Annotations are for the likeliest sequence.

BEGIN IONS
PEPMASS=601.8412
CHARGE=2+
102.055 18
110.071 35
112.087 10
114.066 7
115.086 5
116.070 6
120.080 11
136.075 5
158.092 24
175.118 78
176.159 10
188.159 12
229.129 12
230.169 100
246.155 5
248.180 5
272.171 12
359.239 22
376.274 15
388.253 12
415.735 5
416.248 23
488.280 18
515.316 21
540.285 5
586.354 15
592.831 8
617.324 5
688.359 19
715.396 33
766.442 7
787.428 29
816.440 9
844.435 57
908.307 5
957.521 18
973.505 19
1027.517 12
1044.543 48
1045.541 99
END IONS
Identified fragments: 102.06 immonium E, 112.09 immonium R-NH3, 158.09 y1-NH3+, 175.12 y1+, 229.13 y2-NH3+, 230.17 whole tag, 246.16 y2+, 359.24 y3+, 388.25 a1+, 416.25 b1+, 488.28 y4+, 515.32 b2+, 586.35 b3+, 592.83 precursor-H2O++, 617.32 y5+, 688.36 y6+, 715.40 b4+, 787.43 y7+, 816.44 a5+, 844.44 b5+, 957.52 b6+
Likeliest peptide: [+229.1629]-WVAEELAR
P(correct): 0.99
PTMs: a TMT 6/10/11-plex tag on the N-terminus
Calculated monoisotopic mass: 1201.6658 Da
Bond coverage: 7 of 7
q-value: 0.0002
Source protein: Fibronectin type-III domain-containing protein (NEMVEDRAFT_v1g197962, A7RJC2)
Residues: 2227-2234
Taxon: Nematostella vectensis
Observed mass: 1201.668 Da
Order taken from the database: none

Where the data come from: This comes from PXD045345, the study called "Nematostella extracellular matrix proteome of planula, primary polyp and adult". Sampled organism(s): Nematostella vectensis. Sample conditions: material: decellularized mesoglea (extracellular matrix). Proteolysis was carried out with trypsin. For these measurements the instrument was Q Exactive.